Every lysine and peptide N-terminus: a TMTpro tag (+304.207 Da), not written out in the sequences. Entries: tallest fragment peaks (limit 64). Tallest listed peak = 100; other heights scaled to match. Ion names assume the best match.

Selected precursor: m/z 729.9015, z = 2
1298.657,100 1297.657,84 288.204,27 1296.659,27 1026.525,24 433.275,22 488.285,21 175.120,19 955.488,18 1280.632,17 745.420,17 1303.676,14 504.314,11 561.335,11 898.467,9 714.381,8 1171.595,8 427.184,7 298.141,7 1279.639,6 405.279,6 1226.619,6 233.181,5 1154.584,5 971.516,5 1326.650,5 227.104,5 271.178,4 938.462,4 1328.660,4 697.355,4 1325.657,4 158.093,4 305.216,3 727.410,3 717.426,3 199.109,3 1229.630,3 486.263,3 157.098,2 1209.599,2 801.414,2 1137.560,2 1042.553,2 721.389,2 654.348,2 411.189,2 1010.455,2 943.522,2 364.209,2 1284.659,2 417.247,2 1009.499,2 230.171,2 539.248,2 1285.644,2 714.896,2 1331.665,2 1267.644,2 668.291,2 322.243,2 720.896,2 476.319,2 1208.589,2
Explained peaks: 158.093 (y(1)-NH3), 175.120 (y(1)), 199.109 (int. PE-CO), 227.104 (int. PE), 271.178 (y(2)-NH3), 288.204 (y(2)), 298.141 (int. PEA), 305.216 (whole tag), 405.279 (a(1)), 411.189 (int. PSPE), 417.247 (y(3)), 427.184 (int. PEAE), 433.275 (b(1)), 476.319 (a(2)), 488.285 (y(4)), 504.314 (b(2)), 561.335 (b(3)), 697.355 (y(6)-NH3), 714.381 (y(6)), 717.426 (a(5)), 720.896 (precursor-H2O 2+), 721.389 (precursor-NH3 2+), 727.410 (b(5)-H2O), 745.420 (b(5)), 801.414 (y(7)), 898.467 (y(8)), 938.462 (y(9)-NH3), 943.522 (a(7)), 955.488 (y(9)), 971.516 (b(7)), 1009.499 (y(10)-NH3), 1026.525 (y(10)), 1042.553 (b(8)), 1171.595 (b(9)), 1267.644 (b(10)-NH3)
Hits:
  QAGPSPEAELR - 99%
Formula: C56[13C]7H104N16[15N]2O21
Calculated mass: 1457.7799 Da
Precursor mass error: +5.9 ppm
Bonds covered: 9 of 10
Protein: Ribosome biogenesis regulatory protein homolog (Rrs1, Q9CYH6)
Position in protein: 52-62
Species: Mus musculus
Observed mass: 1457.788 Da
Residues the ladder does not order: P6-E7

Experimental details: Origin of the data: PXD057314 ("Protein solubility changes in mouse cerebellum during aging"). Organism of origin: Mus musculus. Peptides were generated by digestion with trypsin. Spectra from Orbitrap Exploris 480, fragmentation method HCD.